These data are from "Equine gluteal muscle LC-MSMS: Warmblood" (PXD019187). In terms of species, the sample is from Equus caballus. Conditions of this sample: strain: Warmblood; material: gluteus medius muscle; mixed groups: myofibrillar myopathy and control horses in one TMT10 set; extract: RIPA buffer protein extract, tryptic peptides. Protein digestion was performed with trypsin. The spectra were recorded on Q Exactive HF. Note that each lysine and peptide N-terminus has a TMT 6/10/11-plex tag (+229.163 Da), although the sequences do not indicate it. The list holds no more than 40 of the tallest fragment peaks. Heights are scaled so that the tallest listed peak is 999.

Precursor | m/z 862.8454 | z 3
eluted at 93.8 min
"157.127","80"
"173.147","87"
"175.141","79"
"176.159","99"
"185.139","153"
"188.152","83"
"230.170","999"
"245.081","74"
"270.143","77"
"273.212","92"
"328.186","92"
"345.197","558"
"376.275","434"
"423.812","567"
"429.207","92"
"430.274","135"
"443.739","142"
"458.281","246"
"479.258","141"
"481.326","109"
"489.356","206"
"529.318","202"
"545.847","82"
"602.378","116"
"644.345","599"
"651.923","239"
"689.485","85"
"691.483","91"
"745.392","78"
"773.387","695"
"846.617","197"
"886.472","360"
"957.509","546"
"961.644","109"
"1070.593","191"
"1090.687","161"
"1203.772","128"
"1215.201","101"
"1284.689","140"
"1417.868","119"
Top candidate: DLADELALVDVIEDKLK (confidence 99%)
Mods: only the fixed ones | Calculated mass: 2585.5136 Da | Backbone bonds with an ion: 16 of 16 | Source protein: L-lactate dehydrogenase (LDHA, A0A9L0S7B8) | Measured neutral mass: 2585.514 Da
Fragment assignments:
230.170,whole tag
328.186,internal LVD
345.197,b_1
376.275,y_1
423.812,y_3²⁺
458.281,b_2
481.326,y_4²⁺
489.356,y_2
529.318,b_3
545.847,y_5²⁺
644.345,b_4
651.923,y_7²⁺
745.392,a_5
773.387,b_5
846.617,y_3
886.472,b_6
957.509,b_7
961.644,y_4
1070.593,b_8
1090.687,y_5
1203.772,y_6
1284.689,b_10
1417.868,y_8